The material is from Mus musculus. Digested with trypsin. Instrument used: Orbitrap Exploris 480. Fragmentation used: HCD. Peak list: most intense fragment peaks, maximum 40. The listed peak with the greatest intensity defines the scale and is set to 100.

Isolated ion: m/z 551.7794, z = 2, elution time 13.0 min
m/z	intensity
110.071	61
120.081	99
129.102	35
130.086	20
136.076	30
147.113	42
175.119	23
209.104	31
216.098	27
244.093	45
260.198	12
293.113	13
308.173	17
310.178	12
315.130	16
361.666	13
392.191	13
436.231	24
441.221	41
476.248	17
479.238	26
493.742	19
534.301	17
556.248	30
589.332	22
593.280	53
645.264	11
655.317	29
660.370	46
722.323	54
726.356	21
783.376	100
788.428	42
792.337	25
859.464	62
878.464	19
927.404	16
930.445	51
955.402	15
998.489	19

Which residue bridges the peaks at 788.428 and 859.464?
The peaks are 71.036 apart, matching alanine (A) with residue mass 71.037.

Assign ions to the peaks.
* 175.119 = y1
* 216.098 = a2
* 244.093 = b2
* 315.130 = b3
* 476.248 = y4
* 589.332 = y5
* 660.370 = y6
* 788.428 = y7
* 859.464 = y8

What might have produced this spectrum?
NEAQAIETAR
Match confidence: 0.99

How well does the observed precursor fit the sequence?
From the calculated m/z, 551.7780, an error of +2.5 ppm follows.